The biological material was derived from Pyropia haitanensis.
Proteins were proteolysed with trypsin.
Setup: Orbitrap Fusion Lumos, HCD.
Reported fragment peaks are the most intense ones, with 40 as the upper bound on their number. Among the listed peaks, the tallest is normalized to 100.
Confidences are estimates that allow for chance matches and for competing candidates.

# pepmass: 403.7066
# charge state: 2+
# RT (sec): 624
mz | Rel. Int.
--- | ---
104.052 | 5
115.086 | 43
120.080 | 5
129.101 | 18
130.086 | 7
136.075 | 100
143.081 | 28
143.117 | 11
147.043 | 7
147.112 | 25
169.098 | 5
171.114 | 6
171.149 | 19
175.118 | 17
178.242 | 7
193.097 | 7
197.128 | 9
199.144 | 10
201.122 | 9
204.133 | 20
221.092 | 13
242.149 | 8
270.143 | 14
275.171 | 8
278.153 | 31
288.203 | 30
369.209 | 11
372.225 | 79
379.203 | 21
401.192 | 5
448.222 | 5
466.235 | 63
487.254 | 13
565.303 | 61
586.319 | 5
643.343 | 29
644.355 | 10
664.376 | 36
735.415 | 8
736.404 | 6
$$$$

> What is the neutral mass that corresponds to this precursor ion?
805.399 Da, obtained as 2 × (m/z − 1.00728).

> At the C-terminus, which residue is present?
Lysine, symbol K.

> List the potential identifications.
YGVDPAGK
Probability: 99%
Lower-ranked matches: -

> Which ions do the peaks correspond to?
[(147.112, "y1"), (204.133, "y2"), (275.171, "y3"), (372.225, "y4"), (487.254, "y5"), (586.319, "y6"), (643.343, "y7"), (221.092, "b2"), (129.101, "y1-H2O"), (130.086, "y1-NH3"), (193.097, "a2"), (136.075, "imm. Y")]

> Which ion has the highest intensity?
m/z 136.075: imm. Y, the immonium ion of tyrosine.

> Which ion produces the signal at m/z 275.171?
Ion y3 is the peak at m/z 275.171: the last 3 residues (AGK), charge 1+.